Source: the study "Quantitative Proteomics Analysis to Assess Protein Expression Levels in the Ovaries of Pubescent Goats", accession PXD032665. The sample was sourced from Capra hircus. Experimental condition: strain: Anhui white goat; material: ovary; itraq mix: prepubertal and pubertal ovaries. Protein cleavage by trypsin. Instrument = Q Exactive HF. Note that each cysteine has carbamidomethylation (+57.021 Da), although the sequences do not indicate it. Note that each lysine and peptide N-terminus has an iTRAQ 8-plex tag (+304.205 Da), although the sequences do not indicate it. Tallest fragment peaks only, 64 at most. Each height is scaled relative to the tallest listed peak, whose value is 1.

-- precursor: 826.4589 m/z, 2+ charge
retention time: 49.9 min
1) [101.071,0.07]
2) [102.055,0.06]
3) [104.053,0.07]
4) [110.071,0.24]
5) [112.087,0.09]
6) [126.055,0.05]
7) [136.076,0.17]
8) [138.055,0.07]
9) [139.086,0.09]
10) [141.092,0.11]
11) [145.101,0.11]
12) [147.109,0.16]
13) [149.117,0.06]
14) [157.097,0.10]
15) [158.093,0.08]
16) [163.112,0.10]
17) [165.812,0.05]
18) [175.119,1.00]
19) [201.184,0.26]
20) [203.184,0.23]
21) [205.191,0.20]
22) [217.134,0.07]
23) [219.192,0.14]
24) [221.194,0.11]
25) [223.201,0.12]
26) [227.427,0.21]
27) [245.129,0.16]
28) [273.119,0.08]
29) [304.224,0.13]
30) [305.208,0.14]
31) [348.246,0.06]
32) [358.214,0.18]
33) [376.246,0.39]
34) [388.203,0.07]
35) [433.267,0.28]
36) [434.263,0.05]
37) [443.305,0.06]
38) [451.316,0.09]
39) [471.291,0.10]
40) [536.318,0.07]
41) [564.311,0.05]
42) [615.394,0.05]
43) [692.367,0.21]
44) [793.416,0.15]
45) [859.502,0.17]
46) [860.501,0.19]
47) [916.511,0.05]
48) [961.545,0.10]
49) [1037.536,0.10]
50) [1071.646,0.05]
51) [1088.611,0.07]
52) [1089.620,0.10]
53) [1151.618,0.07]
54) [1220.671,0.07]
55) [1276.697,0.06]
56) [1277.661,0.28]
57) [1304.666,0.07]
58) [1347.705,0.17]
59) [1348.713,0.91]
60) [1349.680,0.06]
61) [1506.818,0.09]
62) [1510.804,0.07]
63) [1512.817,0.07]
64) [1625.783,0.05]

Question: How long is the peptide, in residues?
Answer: Its length is 12 residues.

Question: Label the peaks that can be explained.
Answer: {"y1": 175.12, "y7": 859.50, "y9": 1088.61, "b1": 376.25, "b2": 433.27, "b3": 564.31, "b4": 692.37, "b5": 793.42, "b7": 1037.54, "y1-NH3": 158.09, "y2-NH3": 273.12, "a3": 536.32, "internal PFL": 358.21, "Imm-Q": 101.07, "Imm-M": 104.05, "Imm-R-NH3": 112.09, "y7 iso1": 860.50}

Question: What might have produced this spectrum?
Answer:
1) AGMQTPFLIVDR	99%

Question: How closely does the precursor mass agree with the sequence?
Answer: A theoretical m/z of 826.4608 puts the error at -2.3 ppm.

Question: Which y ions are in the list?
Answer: y1, y7 and y9.